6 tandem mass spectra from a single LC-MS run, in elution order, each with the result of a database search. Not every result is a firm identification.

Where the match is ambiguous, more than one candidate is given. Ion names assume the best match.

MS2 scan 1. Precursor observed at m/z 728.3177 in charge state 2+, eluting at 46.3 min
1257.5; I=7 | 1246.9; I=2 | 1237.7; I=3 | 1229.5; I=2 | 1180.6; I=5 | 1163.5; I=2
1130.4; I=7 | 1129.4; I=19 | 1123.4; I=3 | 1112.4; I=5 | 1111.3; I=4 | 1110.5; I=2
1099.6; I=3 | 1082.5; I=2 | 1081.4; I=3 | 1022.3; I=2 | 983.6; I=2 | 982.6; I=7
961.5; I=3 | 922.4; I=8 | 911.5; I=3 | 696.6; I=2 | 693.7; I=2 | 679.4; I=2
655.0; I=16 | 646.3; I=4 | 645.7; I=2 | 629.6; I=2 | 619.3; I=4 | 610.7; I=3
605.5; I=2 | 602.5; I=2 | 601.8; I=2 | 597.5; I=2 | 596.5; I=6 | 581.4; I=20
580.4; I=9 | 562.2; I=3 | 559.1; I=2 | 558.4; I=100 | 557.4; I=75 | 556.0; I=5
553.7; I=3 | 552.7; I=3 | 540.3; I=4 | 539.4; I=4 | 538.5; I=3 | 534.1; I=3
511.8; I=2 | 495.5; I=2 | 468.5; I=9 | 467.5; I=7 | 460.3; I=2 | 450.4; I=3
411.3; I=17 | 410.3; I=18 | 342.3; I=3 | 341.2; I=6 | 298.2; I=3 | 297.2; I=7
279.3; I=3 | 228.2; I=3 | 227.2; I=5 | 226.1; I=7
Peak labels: -
Interpretation: unknown

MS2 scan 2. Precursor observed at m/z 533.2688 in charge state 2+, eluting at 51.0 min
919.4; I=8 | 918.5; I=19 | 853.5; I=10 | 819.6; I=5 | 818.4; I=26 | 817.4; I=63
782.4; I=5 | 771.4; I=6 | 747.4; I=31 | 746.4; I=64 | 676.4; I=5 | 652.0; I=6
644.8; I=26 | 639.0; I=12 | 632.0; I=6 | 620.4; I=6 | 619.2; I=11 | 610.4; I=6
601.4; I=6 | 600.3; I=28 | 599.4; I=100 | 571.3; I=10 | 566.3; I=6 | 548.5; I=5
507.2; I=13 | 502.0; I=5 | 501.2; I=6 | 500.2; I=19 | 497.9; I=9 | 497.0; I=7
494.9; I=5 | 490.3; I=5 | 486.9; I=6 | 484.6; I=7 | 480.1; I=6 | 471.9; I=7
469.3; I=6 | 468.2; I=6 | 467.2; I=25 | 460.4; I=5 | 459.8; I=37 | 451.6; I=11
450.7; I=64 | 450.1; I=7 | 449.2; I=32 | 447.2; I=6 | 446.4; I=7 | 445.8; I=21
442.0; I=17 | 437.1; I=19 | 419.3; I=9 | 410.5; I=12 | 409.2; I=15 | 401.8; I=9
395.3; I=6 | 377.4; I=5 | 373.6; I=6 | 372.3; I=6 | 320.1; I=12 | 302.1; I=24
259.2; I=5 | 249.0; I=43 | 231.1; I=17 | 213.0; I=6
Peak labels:
m/z 249.0: y2 +TE
m/z 320.1: y3 +A
m/z 467.2: y4 +F
m/z 566.3: y5 +V
m/z 372.3: b3 +SQR
m/z 500.2: b5 +GA
m/z 599.4: b6 +V
m/z 746.4: b7 +F
m/z 817.4: b8 +A
m/z 409.2: b8++
m/z 918.5: b9 +T
m/z 459.8: b9++
m/z 231.1: y2-H2O
m/z 302.1: y3-H2O
m/z 449.2: y4-H2O
m/z 676.4: y7-H2O
m/z 571.3: a6
m/z 450.1: y4-H2O isotope
m/z 468.2: y4 isotope
m/z 501.2: b5 isotope
m/z 600.3: b6 isotope
m/z 747.4: b7 isotope
m/z 818.4: b8 isotope
m/z 919.4: b9 isotope
Interpretation: SQRGAVFATE
Confidence: 98%
Bond coverage: 6 of 9

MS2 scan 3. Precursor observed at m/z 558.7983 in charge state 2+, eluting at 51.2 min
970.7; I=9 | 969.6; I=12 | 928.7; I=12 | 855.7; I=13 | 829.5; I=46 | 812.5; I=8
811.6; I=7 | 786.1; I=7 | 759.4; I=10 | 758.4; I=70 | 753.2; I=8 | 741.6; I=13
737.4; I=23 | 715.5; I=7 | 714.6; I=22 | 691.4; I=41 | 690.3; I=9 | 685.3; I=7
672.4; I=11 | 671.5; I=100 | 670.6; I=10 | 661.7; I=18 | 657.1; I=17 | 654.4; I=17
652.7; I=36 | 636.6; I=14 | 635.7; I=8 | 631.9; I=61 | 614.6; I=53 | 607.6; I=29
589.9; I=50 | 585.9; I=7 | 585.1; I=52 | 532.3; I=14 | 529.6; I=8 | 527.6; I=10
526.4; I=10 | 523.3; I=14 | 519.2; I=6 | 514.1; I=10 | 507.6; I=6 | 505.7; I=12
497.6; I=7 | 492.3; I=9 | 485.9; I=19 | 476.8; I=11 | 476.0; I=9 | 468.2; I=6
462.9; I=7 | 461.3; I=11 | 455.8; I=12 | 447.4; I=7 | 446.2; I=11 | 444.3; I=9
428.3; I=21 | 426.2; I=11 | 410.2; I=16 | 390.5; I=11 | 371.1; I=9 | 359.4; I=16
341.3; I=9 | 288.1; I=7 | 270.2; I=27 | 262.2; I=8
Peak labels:
m/z 262.2: y2 +NE
m/z 461.3: y4 +KA
m/z 671.5: y6 +PI
m/z 758.4: y7 +S
m/z 829.5: y8 +A
m/z 928.7: y9 +V
m/z 359.4: b4
m/z 446.2: b5 +S
m/z 855.7: b9
m/z 969.6: b10 +N
m/z 444.3: y4-NH3
m/z 811.6: y8-H2O
m/z 812.5: y8-NH3
m/z 270.2: b3-H2O
m/z 341.3: b4-H2O
m/z 428.3: b5-H2O or b9++
m/z 672.4: y6 isotope
m/z 759.4: y7 isotope
m/z 970.7: b10 isotope
Interpretation: STVASPIKANE
Confidence: 90%
Bond coverage: 7 of 10

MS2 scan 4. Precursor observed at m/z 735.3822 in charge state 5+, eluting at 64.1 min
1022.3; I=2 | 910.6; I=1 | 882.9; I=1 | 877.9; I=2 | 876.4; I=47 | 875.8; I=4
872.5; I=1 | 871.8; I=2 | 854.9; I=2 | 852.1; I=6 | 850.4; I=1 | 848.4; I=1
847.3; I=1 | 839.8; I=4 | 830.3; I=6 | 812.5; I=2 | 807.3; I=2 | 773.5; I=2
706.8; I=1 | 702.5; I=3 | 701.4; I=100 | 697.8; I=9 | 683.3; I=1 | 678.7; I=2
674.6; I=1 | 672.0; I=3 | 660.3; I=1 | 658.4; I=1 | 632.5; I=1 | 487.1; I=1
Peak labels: -
Interpretation: ATPSATTTTSSKPKRDPFGGAKPVDNTSVLQRVEE
Confidence: 60%
Other possibilities: none of these 40%

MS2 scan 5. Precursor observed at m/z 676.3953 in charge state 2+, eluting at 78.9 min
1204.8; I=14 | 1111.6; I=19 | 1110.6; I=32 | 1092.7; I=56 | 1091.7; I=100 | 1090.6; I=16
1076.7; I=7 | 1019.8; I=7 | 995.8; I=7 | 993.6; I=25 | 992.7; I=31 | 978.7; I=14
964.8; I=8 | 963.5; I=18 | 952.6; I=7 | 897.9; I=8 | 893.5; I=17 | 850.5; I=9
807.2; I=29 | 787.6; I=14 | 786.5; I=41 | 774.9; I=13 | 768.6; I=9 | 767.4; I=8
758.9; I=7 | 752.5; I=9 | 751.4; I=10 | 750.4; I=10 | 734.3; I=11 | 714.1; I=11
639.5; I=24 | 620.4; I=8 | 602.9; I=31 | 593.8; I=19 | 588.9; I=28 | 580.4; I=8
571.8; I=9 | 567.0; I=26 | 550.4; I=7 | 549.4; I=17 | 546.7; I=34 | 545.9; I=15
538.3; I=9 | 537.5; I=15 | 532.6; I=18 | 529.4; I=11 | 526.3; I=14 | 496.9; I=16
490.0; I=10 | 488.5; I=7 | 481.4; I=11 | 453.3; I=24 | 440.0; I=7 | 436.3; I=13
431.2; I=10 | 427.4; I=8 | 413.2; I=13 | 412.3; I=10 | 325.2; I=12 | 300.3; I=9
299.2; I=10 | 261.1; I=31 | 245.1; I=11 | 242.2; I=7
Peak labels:
m/z 261.1: y2 +LE
m/z 786.5: y7
m/z 1110.6: y10 +PVQ
m/z 242.2: b2 +IK
m/z 893.5: b8
m/z 992.7: b9 +V
m/z 496.9: b9++
m/z 1091.7: b10 +V
m/z 546.7: b10++
m/z 1204.8: b11 +L
m/z 602.9: b11++
m/z 549.4: b5-NH3
m/z 550.4: b5-NH3 isotope
m/z 787.6: y7 isotope
m/z 993.6: b9 isotope
m/z 1092.7: b10 isotope
m/z 1111.6: y10 isotope
Interpretation: IKPVQPTEVVLE
Confidence: 90%
Bond coverage: 6 of 11

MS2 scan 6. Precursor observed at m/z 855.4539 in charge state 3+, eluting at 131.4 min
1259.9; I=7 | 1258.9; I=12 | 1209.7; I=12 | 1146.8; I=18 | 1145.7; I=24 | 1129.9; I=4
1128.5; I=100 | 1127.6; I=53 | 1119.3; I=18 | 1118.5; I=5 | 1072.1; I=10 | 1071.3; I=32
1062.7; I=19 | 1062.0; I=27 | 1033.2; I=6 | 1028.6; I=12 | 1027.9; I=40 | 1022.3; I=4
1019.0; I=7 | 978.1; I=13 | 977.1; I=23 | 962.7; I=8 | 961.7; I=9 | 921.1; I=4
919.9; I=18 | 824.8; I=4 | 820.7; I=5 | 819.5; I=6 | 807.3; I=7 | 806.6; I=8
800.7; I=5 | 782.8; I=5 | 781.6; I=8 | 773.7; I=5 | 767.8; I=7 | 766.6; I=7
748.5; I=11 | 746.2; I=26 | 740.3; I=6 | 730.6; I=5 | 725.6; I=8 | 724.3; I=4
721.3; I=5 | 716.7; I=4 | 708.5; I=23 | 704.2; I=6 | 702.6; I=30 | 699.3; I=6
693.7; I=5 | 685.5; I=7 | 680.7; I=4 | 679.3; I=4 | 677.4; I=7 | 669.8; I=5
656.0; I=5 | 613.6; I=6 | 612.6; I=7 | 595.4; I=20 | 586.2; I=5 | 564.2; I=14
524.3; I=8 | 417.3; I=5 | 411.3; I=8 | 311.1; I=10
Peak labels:
m/z 311.1: y2 +YE
m/z 919.9: b17++
m/z 977.1: b18++ +D
m/z 1027.9: b19++ +T
m/z 1071.3: b20++ +S
m/z 1127.6: b21++ +L
m/z 806.6: b22+++ +Y
m/z 1062.0: b20-H2O++
m/z 781.6: y14-H2O++ or b7-H2O
Interpretation: KLDDIVDSVLATGIQRLDTSLYE
Confidence: 75%
Other possibilities: none of these 25%

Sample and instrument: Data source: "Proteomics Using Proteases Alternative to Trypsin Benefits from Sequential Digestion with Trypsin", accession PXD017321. The sample analysed here came from Schizosaccharomyces pombe OY26. Sample conditions: strain: oy26; material: whole cell lysate; extract: in-gel digest with GluC. The digestion used Glu-C. Spectra were acquired by CID fragmentation; the instrument was LTQ Orbitrap Elite. Low-resolution MS/MS; allow 0.5 m/z on fragment masses.